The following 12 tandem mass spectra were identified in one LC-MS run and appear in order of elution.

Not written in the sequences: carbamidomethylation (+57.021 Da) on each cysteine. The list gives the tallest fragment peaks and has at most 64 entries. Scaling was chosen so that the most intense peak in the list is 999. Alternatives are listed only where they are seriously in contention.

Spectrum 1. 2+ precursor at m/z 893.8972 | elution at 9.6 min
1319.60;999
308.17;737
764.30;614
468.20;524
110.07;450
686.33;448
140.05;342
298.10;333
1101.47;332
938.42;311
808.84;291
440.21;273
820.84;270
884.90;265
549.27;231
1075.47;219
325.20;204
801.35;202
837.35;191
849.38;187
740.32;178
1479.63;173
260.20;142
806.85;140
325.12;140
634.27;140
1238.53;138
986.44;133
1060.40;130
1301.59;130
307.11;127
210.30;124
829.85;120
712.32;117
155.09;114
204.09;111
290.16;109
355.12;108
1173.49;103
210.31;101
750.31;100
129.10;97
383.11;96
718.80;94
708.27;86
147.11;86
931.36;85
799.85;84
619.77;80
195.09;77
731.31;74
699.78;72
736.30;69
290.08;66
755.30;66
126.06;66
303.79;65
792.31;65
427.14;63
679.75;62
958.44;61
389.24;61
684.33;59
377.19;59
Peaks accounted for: 147.11 is y1 +K, 260.20 is y2 +L, 389.24 is y3 +E, 549.27 is y4 +C, 686.33 is y5 +H, 801.35 is y6 +D, 938.42 is y7 +H, 1075.47 is y8 +H, 1319.60 is y10 +PF, 1479.63 is y11 +C, 740.32 is y11++, 808.84 is y12++ +H, 837.35 is y13++ +G, 308.17 is b3 +IGH, 468.20 is b4 +C, 712.32 is b6 +PF, 849.38 is b7 +H, 986.44 is b8 +H, 1101.47 is b9 +D, 1238.53 is b10 +H, 619.77 is b10++, 699.78 is b11++ +C, 764.30 is b12++ +E, 820.84 is b13++ +L, 129.10 is y1-H2O, 1301.59 is y10-H2O, 731.31 is y11-H2O++, 799.85 is y12-H2O++, 290.16 is b3-H2O, 755.30 is b12-H2O++, 440.21 is a4, 684.33 is a6, 958.44 is a8, 884.90 is precursor-H2O++, 195.09 is internal GH, 290.08 is internal CE, 298.10 is internal HC, 355.12 is internal GHC, 427.14 is internal HCE, 634.27 is internal PFHHD, 110.07 is imm(H)
Top hit: IGHCPFHHDHCELK 99%
Precursor mass error: -1.6 ppm
Bond coverage: 12 of 13
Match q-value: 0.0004
Measured neutral mass: 1785.780 Da
Stretches of unproven order: P5-F6

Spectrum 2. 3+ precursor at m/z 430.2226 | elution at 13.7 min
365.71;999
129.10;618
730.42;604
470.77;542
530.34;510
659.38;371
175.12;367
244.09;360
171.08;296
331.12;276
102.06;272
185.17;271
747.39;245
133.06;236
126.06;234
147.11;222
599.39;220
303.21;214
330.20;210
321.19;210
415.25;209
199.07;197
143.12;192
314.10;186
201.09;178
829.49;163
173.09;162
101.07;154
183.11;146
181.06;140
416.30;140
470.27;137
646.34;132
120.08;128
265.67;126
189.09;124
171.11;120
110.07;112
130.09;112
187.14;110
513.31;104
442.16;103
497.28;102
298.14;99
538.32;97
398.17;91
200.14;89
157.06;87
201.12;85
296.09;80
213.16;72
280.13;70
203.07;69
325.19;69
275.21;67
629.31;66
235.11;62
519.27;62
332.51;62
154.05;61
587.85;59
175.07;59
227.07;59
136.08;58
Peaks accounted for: 175.12 is y1 +R, 303.21 is y2 +K, 416.30 is y3 +I, 530.34 is y4 +N, 265.67 is y4++, 659.38 is y5 +E, 330.20 is y5++, 730.42 is y6 +A, 365.71 is y6++, 829.49 is y7 +V, 415.25 is y7++, 200.14 is y3-NH3++, 513.31 is y4-NH3, 321.19 is y5-H2O++, 470.27 is y8-H2O++, 470.77 is y8-NH3++, 199.07 is b2-H2O, 314.10 is b3-H2O, 442.16 is b4-H2O, 102.06 is a1, 189.09 is a2, 143.12 is internal VA-CO, 171.11 is internal VA, 173.09 is internal AE-CO, 175.07 is internal SD-CO, 201.09 is internal AE, 203.07 is internal SD, 244.09 is internal DQ, 331.12 is internal SDQ, 101.07 is imm(Q)
Top hit: ESDQVAENIKR 99%
Precursor mass error: +3.2 ppm
Bond coverage: 7 of 10
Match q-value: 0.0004
Measured neutral mass: 1287.646 Da
Stretches of unproven order: E1-Q4

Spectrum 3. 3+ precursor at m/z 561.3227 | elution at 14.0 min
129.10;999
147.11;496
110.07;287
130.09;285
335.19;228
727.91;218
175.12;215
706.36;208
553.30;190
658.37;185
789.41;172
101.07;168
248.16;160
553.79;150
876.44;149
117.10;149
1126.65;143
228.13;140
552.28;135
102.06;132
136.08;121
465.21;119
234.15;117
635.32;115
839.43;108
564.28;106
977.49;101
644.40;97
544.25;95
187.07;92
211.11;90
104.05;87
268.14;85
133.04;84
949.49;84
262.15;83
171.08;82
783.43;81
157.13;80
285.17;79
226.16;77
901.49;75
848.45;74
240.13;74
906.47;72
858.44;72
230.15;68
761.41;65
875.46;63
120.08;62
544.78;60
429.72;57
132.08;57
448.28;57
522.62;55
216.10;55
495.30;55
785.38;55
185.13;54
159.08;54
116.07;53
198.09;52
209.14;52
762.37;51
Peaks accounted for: 147.11 is y1 +K, 234.15 is y2 +S, 335.19 is y3 +T, 448.28 is y4 +I, 644.40 is y6 +PV, 901.49 is y9 +GEA, 1126.65 is y11 +PK, 727.91 is y14++ +AEK, 228.13 is b2 +VQ, 129.10 is y1-H2O, 130.09 is y1-NH3, 783.43 is y15-NH3++, 211.11 is b2-NH3, 101.07 is imm(Q), 102.06 is imm(E)
Top hit: VQAEKPKGEAPVITSK 99%
Precursor mass error: +3.1 ppm
Bond coverage: 8 of 15
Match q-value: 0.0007
Measured neutral mass: 1680.946 Da
Stretches of unproven order: V1-Q2, A3-K5, P6-K7, G8-A10, P11-V12

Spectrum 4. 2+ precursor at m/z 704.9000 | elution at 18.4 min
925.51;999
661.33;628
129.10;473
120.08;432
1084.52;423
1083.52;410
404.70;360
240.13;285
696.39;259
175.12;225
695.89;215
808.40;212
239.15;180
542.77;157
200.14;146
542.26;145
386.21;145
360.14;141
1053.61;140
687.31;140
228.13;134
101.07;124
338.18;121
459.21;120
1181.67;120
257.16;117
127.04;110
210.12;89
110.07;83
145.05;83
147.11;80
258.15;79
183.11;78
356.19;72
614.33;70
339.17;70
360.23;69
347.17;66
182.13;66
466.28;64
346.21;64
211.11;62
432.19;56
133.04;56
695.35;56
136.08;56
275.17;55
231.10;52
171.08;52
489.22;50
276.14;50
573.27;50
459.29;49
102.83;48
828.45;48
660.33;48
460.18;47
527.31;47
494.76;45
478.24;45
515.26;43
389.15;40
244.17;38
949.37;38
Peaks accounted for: 175.12 is y1 +R, 386.21 is y3 +PN, 515.26 is y4 +E, 614.33 is y5 +V, 828.45 is y7 +TI, 925.51 is y8 +P, 1053.61 is y9 +K, 527.31 is y9++, 1181.67 is y10 +Q, 228.13 is b2 +QV, 356.19 is b3 +Q, 210.12 is b2-H2O, 211.11 is b2-NH3, 338.18 is b3-H2O, 339.17 is b3-NH3, 466.28 is b4-H2O, 101.07 is a1, 200.14 is a2, 695.89 is precursor-H2O++, 696.39 is precursor-NH3++
Top hit: QVQKPTIVEPNR 99%
Precursor mass error: +1.4 ppm
Bond coverage: 8 of 11
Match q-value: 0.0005
Measured neutral mass: 1407.785 Da
Stretches of unproven order: Q1-V2, T6-I7, P10-N11

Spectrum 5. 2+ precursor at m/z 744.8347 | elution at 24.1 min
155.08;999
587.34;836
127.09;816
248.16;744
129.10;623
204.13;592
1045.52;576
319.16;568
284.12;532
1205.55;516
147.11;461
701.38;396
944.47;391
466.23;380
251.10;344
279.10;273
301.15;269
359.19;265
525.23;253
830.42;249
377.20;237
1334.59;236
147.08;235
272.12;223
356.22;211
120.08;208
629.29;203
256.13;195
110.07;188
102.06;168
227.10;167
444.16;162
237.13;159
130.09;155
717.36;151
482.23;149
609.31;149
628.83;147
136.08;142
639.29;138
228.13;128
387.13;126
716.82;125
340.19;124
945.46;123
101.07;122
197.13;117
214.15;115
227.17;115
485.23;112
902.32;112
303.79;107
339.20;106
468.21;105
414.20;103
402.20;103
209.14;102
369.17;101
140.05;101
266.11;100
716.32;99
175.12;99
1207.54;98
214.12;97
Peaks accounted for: 147.11 is y1 +K, 248.16 is y2 +T, 377.20 is y3 +E, 587.34 is y5 +PL, 701.38 is y6 +N, 830.42 is y7 +E, 944.47 is y8 +N, 1045.52 is y9 +T, 1205.55 is y10 +C, 1334.59 is y11 +E, 716.32 is y12++ +P, 155.08 is b2 +GP, 284.12 is b3 +E, 444.16 is b4 +C, 129.10 is y1-H2O, 130.09 is y1-NH3, 359.19 is y3-H2O, 266.11 is b3-H2O, 127.09 is a2, 256.13 is a3, 227.10 is internal PE, 340.19 is internal PLE, 387.13 is internal PEC, 102.06 is imm(E), 716.82 is y12++ 13C
Top hit: GPECTNENPLETK 99%
Precursor mass error: -0.9 ppm
Bond coverage: 11 of 12
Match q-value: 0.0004
Measured neutral mass: 1487.655 Da
Stretches of unproven order: P9-L10

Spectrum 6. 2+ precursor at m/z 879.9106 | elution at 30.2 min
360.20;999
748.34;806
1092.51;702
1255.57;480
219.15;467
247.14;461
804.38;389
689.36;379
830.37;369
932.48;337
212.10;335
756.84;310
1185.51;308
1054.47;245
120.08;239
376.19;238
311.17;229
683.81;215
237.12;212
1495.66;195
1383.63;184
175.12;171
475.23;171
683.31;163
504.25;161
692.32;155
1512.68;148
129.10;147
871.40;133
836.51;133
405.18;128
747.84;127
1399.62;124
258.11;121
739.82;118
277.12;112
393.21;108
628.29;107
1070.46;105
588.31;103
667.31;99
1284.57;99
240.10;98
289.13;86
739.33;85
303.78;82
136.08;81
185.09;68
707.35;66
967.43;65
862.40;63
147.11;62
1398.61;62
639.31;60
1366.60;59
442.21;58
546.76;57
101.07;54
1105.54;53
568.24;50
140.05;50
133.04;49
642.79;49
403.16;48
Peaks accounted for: 175.12 is y1 +R, 360.20 is y3 +GQ, 475.23 is y4 +D, 588.31 is y5 +I, 689.36 is y6 +T, 804.38 is y7 +D, 932.48 is y8 +K, 1092.51 is y9 +C, 546.76 is y9++, 1255.57 is y10 +Y, 628.29 is y10++, 1383.63 is y11 +Q, 692.32 is y11++, 1512.68 is y12 +E, 756.84 is y12++, 830.37 is y13++ +F, 247.14 is b2 +VF, 376.19 is b3 +E, 504.25 is b4 +Q, 667.31 is b5 +Y, 1070.46 is b8 +CKD, 642.79 is b10++ +TI, 1399.62 is b11 +D, 1366.60 is y11-NH3, 683.31 is y11-H2O++, 683.81 is y11-NH3++, 1495.66 is y12-NH3, 747.84 is y12-H2O++, 219.15 is a2, 639.31 is a5, 871.40 is precursor-NH3++, 240.10 is internal EQ-H2O, 258.11 is internal EQ, 277.12 is internal FE, 289.13 is internal CK, 405.18 is internal FEQ, 568.24 is internal FEQY, 101.07 is imm(Q), 120.08 is imm(F), 133.04 is imm(C(cam)), 136.08 is imm(Y)
Top hit: VFEQYCKDTIDGQR 99%
Precursor mass error: +1.3 ppm
Bond coverage: 12 of 13
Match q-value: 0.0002
Measured neutral mass: 1757.807 Da
Stretches of unproven order: G12-Q13

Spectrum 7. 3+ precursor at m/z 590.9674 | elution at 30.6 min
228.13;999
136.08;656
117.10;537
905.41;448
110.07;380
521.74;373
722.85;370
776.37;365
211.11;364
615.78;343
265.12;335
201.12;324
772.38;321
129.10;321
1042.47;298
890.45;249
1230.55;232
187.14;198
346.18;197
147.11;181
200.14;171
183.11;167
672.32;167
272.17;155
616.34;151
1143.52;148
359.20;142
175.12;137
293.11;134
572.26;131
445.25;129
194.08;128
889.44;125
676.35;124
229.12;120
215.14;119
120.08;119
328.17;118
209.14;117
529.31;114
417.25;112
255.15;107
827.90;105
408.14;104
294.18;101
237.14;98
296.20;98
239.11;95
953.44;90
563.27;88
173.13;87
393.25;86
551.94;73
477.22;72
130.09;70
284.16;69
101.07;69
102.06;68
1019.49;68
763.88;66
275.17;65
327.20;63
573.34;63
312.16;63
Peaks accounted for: 175.12 is y1 +R, 272.17 is y2 +P, 359.20 is y3 +S, 529.31 is y5 +GL, 616.34 is y6 +S, 776.37 is y7 +C, 905.41 is y8 +E, 1042.47 is y9 +H, 521.74 is y9++, 1143.52 is y10 +T, 572.26 is y10++, 1230.55 is y11 +S, 615.78 is y11++, 672.32 is y12++ +L, 722.85 is y13++ +T, 772.38 is y14++ +V, 228.13 is b2 +VQ, 327.20 is b3 +V, 255.15 is y2-NH3, 827.90 is y15-NH3++, 211.11 is b2-NH3, 200.14 is a2, 173.13 is internal VT-CO, 183.11 is internal VT-H2O, 187.14 is internal TL-CO, 201.12 is internal VT, 215.14 is internal TL, 239.11 is internal TH, 101.07 is imm(Q), 102.06 is imm(E), 110.07 is imm(H)
Top hit: VQVTLSTHECSGLSPR 99%
Precursor mass error: +4.1 ppm
Bond coverage: 13 of 15
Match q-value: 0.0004
Measured neutral mass: 1769.880 Da
Stretches of unproven order: V1-Q2, G12-L13

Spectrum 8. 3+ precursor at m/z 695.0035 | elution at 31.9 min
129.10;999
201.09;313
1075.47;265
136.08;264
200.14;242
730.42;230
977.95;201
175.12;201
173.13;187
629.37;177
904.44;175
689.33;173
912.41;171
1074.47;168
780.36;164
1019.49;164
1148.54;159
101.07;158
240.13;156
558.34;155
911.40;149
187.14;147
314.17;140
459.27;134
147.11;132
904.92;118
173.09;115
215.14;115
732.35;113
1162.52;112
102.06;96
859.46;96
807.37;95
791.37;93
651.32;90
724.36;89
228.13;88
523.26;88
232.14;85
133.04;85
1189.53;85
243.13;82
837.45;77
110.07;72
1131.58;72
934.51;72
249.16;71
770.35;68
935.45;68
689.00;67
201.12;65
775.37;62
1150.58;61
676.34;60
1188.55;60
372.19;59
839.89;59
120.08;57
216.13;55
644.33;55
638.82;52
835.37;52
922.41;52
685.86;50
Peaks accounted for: 175.12 is y1 +R, 232.14 is y2 +G, 459.27 is y4 +QV, 558.34 is y5 +V, 629.37 is y6 +A, 730.42 is y7 +T, 859.46 is y8 +E, 1019.49 is y9 +C, 1148.54 is y10 +E, 638.82 is y11++ +K, 775.37 is y13++ +CL, 839.89 is y14++ +E, 977.95 is y16++ +FE, 807.37 is b6, 689.00 is precursor-H2O+++, 689.33 is precursor-NH3+++, 101.07 is imm(Q), 102.06 is imm(E), 120.08 is imm(F), 133.04 is imm(C(cam))
Top hit: KFEECLKECETAVQVGR 99%
Precursor mass error: +0.6 ppm
Bond coverage: 13 of 16
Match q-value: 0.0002
Measured neutral mass: 2081.989 Da
Stretches of unproven order: F2-E3, C5-L6, Q14-V15

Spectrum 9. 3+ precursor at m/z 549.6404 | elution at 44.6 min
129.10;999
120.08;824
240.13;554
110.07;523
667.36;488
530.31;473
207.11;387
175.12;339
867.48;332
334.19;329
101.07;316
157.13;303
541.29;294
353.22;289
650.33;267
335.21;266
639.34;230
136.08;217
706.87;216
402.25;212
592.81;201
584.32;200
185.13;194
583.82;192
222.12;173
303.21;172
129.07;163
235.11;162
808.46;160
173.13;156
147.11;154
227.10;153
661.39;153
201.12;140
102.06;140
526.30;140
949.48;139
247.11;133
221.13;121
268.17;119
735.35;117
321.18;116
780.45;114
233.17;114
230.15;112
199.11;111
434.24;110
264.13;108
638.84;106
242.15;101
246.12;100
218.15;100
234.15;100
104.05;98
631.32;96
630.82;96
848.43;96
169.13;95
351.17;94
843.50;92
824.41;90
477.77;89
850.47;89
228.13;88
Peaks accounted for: 175.12 is y1 +R, 402.25 is y3 +LN, 530.31 is y4 +Q, 667.36 is y5 +H, 334.19 is y5++, 780.45 is y6 +L, 867.48 is y7 +S, 526.30 is y9++ +AL, 583.82 is y10++ +D, 240.13 is b2 +[Gln->pyro-Glu]-QK, 353.22 is b3 +L, 638.84 is y11-H2O++, 639.34 is y11-NH3++, 222.12 is b2-H2O, 335.21 is b3-H2O, 101.07 is imm(Q), 110.07 is imm(H), 584.32 is y10++ 13C
Top hit: [Gln->pyro-Glu]-QKLQDALSLHQLNR 99%
Precursor mass error: +5.7 ppm
Bond coverage: 10 of 13
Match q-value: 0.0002
Measured neutral mass: 1645.899 Da
Stretches of unproven order: Q1-K2, A6-L7, L12-N13

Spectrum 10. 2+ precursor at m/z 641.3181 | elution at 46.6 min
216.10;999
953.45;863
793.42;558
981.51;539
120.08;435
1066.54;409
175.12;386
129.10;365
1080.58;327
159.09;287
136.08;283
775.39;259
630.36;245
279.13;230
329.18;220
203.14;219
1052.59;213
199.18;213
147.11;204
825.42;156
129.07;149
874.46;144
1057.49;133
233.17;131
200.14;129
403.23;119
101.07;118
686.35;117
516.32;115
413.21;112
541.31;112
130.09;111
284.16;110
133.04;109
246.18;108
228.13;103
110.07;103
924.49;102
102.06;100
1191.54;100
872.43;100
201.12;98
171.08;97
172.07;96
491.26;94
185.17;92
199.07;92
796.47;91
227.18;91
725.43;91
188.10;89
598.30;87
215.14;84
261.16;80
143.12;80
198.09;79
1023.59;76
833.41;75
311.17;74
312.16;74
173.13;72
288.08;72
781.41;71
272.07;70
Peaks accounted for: 175.12 is y1 +R, 403.23 is y3 +LD, 516.32 is y4 +L, 630.36 is y5 +N, 793.42 is y6 +Y, 953.45 is y7 +C, 1066.54 is y8 +I, 216.10 is b2 +TN, 329.18 is b3 +I, 198.09 is b2-H2O, 199.07 is b2-NH3, 311.17 is b3-H2O, 312.16 is b3-NH3, 188.10 is a2, 133.04 is imm(C(cam)), 136.08 is imm(Y)
Top hit: TNICYNLLDR 99%
Precursor mass error: +2.6 ppm
Bond coverage: 7 of 9
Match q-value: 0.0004
Measured neutral mass: 1280.622 Da
Stretches of unproven order: T1-N2, L8-D9

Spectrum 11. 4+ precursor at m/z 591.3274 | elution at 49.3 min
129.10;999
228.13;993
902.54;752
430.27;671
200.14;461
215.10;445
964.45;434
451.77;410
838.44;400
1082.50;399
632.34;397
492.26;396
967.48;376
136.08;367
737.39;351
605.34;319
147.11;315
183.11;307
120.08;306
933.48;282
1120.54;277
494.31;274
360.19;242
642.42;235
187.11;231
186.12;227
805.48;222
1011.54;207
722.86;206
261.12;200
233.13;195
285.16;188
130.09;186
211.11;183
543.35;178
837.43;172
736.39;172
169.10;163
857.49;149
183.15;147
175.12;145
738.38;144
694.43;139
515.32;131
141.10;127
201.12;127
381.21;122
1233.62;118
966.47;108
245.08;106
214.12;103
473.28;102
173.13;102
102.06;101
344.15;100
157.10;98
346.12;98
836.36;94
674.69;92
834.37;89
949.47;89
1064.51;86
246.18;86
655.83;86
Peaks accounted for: 147.11 is y1 +K, 246.18 is y2 +V, 430.27 is y4 +PS, 543.35 is y5 +L, 642.42 is y6 +V, 805.48 is y7 +Y, 902.54 is y8 +P, 451.77 is y8++, 1011.54 is y19++, 674.69 is y19+++, 228.13 is b2 +IN, 129.10 is y1-H2O, 130.09 is y1-NH3, 211.11 is b2-NH3, 381.21 is b4-NH3, 200.14 is a2, 214.12 is internal GVG, 285.16 is internal NLG, 360.19 is internal PYV, 473.28 is internal PYVL, 136.08 is imm(Y)
Top hit: INLGVGAYRDDTGKPYVLPSVK 90%
Precursor mass error: +4.8 ppm
Bond coverage: 9 of 21
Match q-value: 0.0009
Measured neutral mass: 2361.280 Da
Stretches of unproven order: I1-N2, G4-K14, P19-S20
Another precursor seems to contribute: VDETMLSMVR (2+, m/z 590.79): 175.12 is y1, 215.10 is b2, 344.15 is b3, 492.26 is y4, 605.34 is y5, 736.39 is y6, 837.43 is y7

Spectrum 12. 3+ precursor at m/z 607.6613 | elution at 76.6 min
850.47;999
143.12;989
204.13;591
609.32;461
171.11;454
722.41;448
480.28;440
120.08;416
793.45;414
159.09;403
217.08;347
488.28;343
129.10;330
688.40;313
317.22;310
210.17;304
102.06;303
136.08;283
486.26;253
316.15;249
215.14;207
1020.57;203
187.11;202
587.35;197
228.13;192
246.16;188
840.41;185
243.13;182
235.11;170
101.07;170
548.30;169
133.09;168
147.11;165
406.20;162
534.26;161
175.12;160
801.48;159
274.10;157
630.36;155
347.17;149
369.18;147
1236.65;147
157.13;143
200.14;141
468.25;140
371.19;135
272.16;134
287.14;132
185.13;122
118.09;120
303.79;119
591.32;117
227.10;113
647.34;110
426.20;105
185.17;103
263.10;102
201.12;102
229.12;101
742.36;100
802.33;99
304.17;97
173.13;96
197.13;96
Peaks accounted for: 147.11 is y1 +K, 204.13 is y2 +G, 317.22 is y3 +I, 480.28 is y4 +Y, 609.32 is y5 +E, 722.41 is y6 +L, 793.45 is y7 +A, 850.47 is y8 +G, 1020.57 is y10 +GL, 1236.65 is y12 +SE, 171.11 is b2 +GL, 272.16 is b3 +T, 486.26 is b5 +DV, 129.10 is y1-H2O, 187.11 is y2-NH3, 591.32 is y5-H2O, 369.18 is b4-H2O, 468.25 is b5-H2O, 840.41 is b9-H2O, 143.12 is a2, 157.13 is internal AL-CO, 185.13 is internal AL, 197.13 is internal LT-H2O, 215.14 is internal LT, 217.08 is internal TD, 228.13 is internal GLG, 243.13 is internal LE, 274.10 is internal SEG, 316.15 is internal TDV, 371.19 is internal GALE, 406.20 is internal LEY, 102.06 is imm(E), 136.08 is imm(Y)
Top hit: GLTDVVSEGLGALEYIGK 99%
Precursor mass error: +2.9 ppm
Bond coverage: 13 of 17
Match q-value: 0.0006
Measured neutral mass: 1819.962 Da
Stretches of unproven order: G1-L2, D4-V5, S7-E8, G9-L10

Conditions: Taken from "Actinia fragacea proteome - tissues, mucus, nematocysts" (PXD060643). Organism: Actinia fragacea. Experimental condition: extract: SDT buffer protein extract, trypsin digest. Enzyme: trypsin. Instrument: Q Exactive HF; fragmentation: HCD.